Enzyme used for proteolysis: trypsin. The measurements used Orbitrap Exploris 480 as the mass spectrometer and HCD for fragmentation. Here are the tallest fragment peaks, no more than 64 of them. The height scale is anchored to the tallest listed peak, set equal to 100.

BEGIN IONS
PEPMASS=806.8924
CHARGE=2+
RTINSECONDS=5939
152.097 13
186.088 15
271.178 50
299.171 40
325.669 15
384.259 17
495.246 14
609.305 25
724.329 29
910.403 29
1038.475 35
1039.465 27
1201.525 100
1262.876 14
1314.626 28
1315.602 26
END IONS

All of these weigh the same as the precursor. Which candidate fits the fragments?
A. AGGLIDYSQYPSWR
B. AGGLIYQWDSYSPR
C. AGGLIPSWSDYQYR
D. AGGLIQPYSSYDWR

Answer: B
b and y ions matched: 4 for A, 8 for B, 4 for C and 4 for D.

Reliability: high
Interpreted peaks: 1201.525 y9, 271.178 a4, 299.171 b4, 1038.475 y8, 910.403 y7, 724.329 y6, 1314.626 y10, 609.305 y5, 186.088 b3